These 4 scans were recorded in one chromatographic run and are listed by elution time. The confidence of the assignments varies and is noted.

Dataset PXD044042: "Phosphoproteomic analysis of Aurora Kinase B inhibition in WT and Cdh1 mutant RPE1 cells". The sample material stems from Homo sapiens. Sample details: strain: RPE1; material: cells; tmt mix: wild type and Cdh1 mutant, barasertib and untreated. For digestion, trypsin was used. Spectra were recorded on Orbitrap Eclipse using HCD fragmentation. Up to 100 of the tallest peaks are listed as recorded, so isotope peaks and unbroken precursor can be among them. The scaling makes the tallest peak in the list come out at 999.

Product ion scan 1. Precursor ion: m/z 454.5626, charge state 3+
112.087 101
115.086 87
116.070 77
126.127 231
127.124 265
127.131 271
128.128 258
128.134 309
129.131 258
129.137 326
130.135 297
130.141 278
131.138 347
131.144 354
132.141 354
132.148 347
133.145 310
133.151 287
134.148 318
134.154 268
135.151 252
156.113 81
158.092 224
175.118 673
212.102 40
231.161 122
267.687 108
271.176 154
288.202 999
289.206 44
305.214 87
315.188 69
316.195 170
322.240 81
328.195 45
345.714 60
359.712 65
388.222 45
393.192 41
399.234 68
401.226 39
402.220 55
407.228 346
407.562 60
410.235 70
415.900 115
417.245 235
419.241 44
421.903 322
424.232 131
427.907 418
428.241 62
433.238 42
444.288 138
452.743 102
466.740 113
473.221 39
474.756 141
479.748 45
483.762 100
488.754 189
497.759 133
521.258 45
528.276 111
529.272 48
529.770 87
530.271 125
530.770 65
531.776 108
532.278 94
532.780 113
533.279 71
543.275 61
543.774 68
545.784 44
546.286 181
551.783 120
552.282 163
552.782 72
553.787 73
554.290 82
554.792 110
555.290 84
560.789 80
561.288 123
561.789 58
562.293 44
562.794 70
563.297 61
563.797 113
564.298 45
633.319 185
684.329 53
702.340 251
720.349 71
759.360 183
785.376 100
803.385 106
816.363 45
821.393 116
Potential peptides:
- [TMTpro]-RTS[Phospho]SEELR 80%
- [TMTpro]-RT[Phospho]SSEELR 15%
Protein match: SLAIN motif-containing protein 2 (SLAIN2, Q9P270)
Annotated peaks for the first candidate:
m/z 112.087: Imm-R-17
m/z 126.127: reporter
m/z 127.124: reporter
m/z 127.131: reporter
m/z 128.128: reporter
m/z 128.134: reporter
m/z 129.131: reporter
m/z 129.137: reporter
m/z 130.135: reporter
m/z 130.141: reporter
m/z 131.138: reporter
m/z 131.144: reporter
m/z 132.141: reporter
m/z 132.148: reporter
m/z 133.145: reporter
m/z 133.151: reporter
m/z 134.148: reporter
m/z 134.154: reporter
m/z 135.151: reporter
m/z 158.092: y1-17
m/z 175.118: y1
m/z 231.161: b1(2+)
m/z 271.176: y2-17
m/z 288.202: y2
m/z 289.206: y2 isotope
m/z 305.214: intact tag
m/z 316.195: b3-98(2+)
m/z 359.712: b4-98(2+)
m/z 399.234: y3-18
m/z 417.245: y3
m/z 421.903: precursor-98(3+)
m/z 424.232: b5-98(2+)
m/z 473.221: b5(2+)
m/z 488.754: b6-98(2+)
m/z 528.276: y4-18
m/z 546.286: y4
m/z 633.319: y5
m/z 702.340: y6-98
m/z 803.385: y7-98

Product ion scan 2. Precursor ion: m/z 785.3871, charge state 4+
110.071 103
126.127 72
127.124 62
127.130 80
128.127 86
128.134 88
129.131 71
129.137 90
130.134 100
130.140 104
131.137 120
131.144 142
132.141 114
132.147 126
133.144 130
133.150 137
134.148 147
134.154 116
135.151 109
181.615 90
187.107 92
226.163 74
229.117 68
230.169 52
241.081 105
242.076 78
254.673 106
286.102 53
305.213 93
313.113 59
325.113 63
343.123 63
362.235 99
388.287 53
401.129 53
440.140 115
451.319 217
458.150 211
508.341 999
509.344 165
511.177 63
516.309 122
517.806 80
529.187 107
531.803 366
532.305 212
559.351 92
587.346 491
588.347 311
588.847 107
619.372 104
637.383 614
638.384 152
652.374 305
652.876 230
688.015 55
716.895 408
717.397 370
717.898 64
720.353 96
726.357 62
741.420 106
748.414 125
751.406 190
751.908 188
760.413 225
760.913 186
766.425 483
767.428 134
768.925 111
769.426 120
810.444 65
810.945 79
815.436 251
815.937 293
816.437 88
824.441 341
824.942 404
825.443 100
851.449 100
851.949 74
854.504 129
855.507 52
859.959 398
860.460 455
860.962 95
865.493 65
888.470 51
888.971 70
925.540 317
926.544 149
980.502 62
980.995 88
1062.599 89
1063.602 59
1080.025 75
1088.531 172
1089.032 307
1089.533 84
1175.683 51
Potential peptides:
- [TMTpro]-GPGAPGLAHLQESQAGS[Phospho]DTDVEEGK[TMTpro] 80%
- [TMTpro]-GPGAPGLAHLQESQAGSDT[Phospho]DVEEGK[TMTpro] 10%
- [TMTpro]-GPGAPGLAHLQES[Phospho]QAGSDTDVEEGK[TMTpro] 5%
Protein match: Mediator of DNA damage checkpoint protein 1 (MDC1, Q14676)
Annotated peaks for the first candidate:
m/z 110.071: Imm-H
m/z 126.127: reporter
m/z 127.124: reporter
m/z 127.130: reporter
m/z 128.127: reporter
m/z 128.134: reporter
m/z 129.131: reporter
m/z 129.137: reporter
m/z 130.134: reporter
m/z 130.140: reporter
m/z 131.137: reporter
m/z 131.144: reporter
m/z 132.141: reporter
m/z 132.147: reporter
m/z 133.144: reporter
m/z 133.150: reporter
m/z 134.148: reporter
m/z 134.154: reporter
m/z 135.151: reporter
m/z 226.163: y1(2+)
m/z 229.117: internal-VE
m/z 254.673: y2(2+)
m/z 305.213: intact tag
m/z 362.235: b1
m/z 451.319: y1
m/z 508.341: y2
m/z 509.344: y2 isotope
m/z 516.309: b3
m/z 531.803: b9(2+)
m/z 532.305: b9(2+) isotope
m/z 559.351: a4
m/z 587.346: b4
m/z 588.347: b4 isotope
m/z 619.372: y3-18
m/z 637.383: y3
m/z 638.384: y3 isotope
m/z 652.374: b11(2+)
m/z 652.876: b11(2+) isotope
m/z 716.895: b12(2+)
m/z 717.397: b12(2+) isotope
m/z 717.898: b12(2+) 2nd isotope
m/z 741.420: b6
m/z 748.414: y4-18
m/z 751.406: b13-18(2+)
m/z 751.908: b13-18(2+) isotope
m/z 760.413: b13(2+)
m/z 760.913: b13(2+) isotope
m/z 766.425: y4
m/z 767.428: y4 isotope
m/z 815.436: b14-18(2+)
m/z 815.937: b14-18(2+) isotope
m/z 816.437: b14-18(2+) 2nd isotope
m/z 824.441: b14(2+)
m/z 824.942: b14(2+) isotope
m/z 825.443: b14(2+) 2nd isotope
m/z 851.449: b15-17(2+)
m/z 851.949: b15-17(2+) isotope
m/z 854.504: b7
m/z 855.507: b7 isotope
m/z 859.959: b15(2+)
m/z 860.460: b15(2+) isotope
m/z 860.962: b15(2+) 2nd isotope
m/z 865.493: y5
m/z 888.470: b16(2+)
m/z 888.971: b16(2+) isotope
m/z 925.540: b8
m/z 926.544: b8 isotope
m/z 980.502: b18-98(2+)
m/z 980.995: b18-98(2+) isotope
m/z 1062.599: b9
m/z 1063.602: b9 isotope
m/z 1088.531: b20-98(2+)
m/z 1089.032: b20-98(2+) isotope
m/z 1089.533: b20-98(2+) 2nd isotope
m/z 1175.683: b10

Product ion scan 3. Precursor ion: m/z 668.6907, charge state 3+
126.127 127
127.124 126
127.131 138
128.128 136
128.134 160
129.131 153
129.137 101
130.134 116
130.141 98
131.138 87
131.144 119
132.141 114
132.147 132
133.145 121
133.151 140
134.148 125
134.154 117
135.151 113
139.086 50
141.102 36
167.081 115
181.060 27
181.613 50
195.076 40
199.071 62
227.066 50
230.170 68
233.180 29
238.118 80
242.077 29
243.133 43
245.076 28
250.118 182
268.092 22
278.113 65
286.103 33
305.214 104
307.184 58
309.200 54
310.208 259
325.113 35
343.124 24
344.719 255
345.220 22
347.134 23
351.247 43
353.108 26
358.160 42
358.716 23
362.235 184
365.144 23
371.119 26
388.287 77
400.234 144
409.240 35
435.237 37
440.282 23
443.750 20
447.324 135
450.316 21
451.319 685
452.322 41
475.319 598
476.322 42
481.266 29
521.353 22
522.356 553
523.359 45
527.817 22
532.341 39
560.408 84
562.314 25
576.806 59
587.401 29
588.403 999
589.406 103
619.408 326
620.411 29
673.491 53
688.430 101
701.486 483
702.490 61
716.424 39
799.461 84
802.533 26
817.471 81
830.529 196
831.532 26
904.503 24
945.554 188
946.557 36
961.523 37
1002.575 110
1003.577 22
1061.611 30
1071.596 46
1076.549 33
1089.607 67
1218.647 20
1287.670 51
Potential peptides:
- [TMTpro]-GILLEDGSES[Phospho]PAK[TMTpro] 99%
Modifications: a TMTpro tag on the N-terminus, phosphorylation on S10 and a TMTpro tag on K13
Explained intensity: 82%
Bonds covered: 12 of 12
Protein match: Retinoblastoma-like protein 2 (RBL2, Q08999)
Annotated peaks:
m/z 126.127: reporter
m/z 127.124: reporter
m/z 127.131: reporter
m/z 128.128: reporter
m/z 128.134: reporter
m/z 129.131: reporter
m/z 129.137: reporter
m/z 130.134: reporter
m/z 130.141: reporter
m/z 131.138: reporter
m/z 131.144: reporter
m/z 132.141: reporter
m/z 132.147: reporter
m/z 133.145: reporter
m/z 133.151: reporter
m/z 134.148: reporter
m/z 134.154: reporter
m/z 135.151: reporter
m/z 227.066: internal-ED-18
m/z 243.133: internal-LE
m/z 245.076: internal-ED
m/z 305.214: intact tag
m/z 310.208: y3(2+)
m/z 344.719: y4-98(2+)
m/z 345.220: y4-98(2+) isotope
m/z 358.160: internal-LED
m/z 362.235: b1
m/z 409.240: y5-98(2+)
m/z 447.324: a2
m/z 451.319: y1
m/z 452.322: y1 isotope
m/z 475.319: b2
m/z 476.322: b2 isotope
m/z 481.266: y7-98(2+)
m/z 522.356: y2
m/z 523.359: y2 isotope
m/z 560.408: a3
m/z 588.403: b3
m/z 589.406: b3 isotope
m/z 619.408: y3
m/z 620.411: y3 isotope
m/z 673.491: a4
m/z 688.430: y4-98
m/z 701.486: b4
m/z 702.490: b4 isotope
m/z 802.533: a5
m/z 817.471: y5-98
m/z 830.529: b5
m/z 831.532: b5 isotope
m/z 904.503: y6-98
m/z 945.554: b6
m/z 946.557: b6 isotope
m/z 961.523: y7-98
m/z 1002.575: b7
m/z 1003.577: b7 isotope
m/z 1061.611: a8
m/z 1071.596: b8-18
m/z 1076.549: y8-98
m/z 1089.607: b8
m/z 1218.647: b9
m/z 1287.670: b10-98

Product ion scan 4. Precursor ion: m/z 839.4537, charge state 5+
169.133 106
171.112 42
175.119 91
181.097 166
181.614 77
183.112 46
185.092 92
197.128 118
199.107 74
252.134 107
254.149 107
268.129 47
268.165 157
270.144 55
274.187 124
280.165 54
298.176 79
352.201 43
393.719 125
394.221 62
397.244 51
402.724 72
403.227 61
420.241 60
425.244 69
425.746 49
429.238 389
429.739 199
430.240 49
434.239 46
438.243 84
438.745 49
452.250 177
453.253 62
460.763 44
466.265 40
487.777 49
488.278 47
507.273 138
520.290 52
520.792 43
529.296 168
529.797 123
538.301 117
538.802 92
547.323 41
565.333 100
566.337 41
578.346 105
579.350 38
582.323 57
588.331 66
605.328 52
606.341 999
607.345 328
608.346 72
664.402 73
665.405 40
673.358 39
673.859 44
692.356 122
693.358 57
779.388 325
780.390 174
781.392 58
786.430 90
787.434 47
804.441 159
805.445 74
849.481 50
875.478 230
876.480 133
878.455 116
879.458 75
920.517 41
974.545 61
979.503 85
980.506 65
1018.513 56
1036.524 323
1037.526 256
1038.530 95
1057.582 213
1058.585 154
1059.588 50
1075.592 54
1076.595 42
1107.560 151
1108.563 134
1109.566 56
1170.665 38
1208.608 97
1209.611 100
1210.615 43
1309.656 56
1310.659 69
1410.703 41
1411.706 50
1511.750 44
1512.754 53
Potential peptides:
- [TMTpro]-DSVPTAVTIPVAPTVVNAAASTTTLTTTTAGTVSSTTEVR 99%
Modifications: a TMTpro tag on the N-terminus
Explained intensity: 71%
Bonds covered: 20 of 39
Protein match: Protein phosphatase 1 regulatory subunit 12A (PPP1R12A, O14974)
Annotated peaks:
m/z 169.133: internal-VP-28
m/z 171.112: internal-AV
m/z 175.119: y1
m/z 181.097: internal-PT-18
m/z 197.128: internal-VP
m/z 199.107: internal-PT
m/z 252.134: internal-PTA-18
m/z 268.165: internal-PVA
m/z 270.144: internal-PTA
m/z 274.187: y2
m/z 280.165: internal-VPT-18
m/z 298.176: internal-VPT
m/z 397.244: internal-PTVV
m/z 420.241: b1
m/z 466.265: internal-PVAPT
m/z 507.273: b2
m/z 565.333: internal-PVAPTV
m/z 566.337: internal-PVAPTV isotope
m/z 578.346: a3
m/z 579.350: a3 isotope
m/z 582.323: internal-PTVVNA
m/z 588.331: b3-18
m/z 605.328: y5
m/z 606.341: b3
m/z 607.345: b3 isotope
m/z 608.346: b3 2nd isotope
m/z 692.356: y6
m/z 693.358: y6 isotope
m/z 779.388: y7
m/z 780.390: y7 isotope
m/z 781.392: y7 2nd isotope
m/z 786.430: b5-18
m/z 787.434: b5-18 isotope
m/z 804.441: b5
m/z 805.445: b5 isotope
m/z 875.478: b6
m/z 876.480: b6 isotope
m/z 878.455: y8
m/z 879.458: y8 isotope
m/z 974.545: b7
m/z 979.503: y9
m/z 980.506: y9 isotope
m/z 1018.513: y10-18
m/z 1036.524: y10
m/z 1037.526: y10 isotope
m/z 1038.530: y10 2nd isotope
m/z 1057.582: b8-18
m/z 1058.585: b8-18 isotope
m/z 1059.588: b8-18 2nd isotope
m/z 1075.592: b8
m/z 1076.595: b8 isotope
m/z 1107.560: y11
m/z 1108.563: y11 isotope
m/z 1109.566: y11 2nd isotope
m/z 1170.665: b9-18
m/z 1208.608: y12
m/z 1209.611: y12 isotope
m/z 1210.615: y12 2nd isotope
m/z 1309.656: y13
m/z 1310.659: y13 isotope
m/z 1410.703: y14
m/z 1411.706: y14 isotope
m/z 1511.750: y15
m/z 1512.754: y15 isotope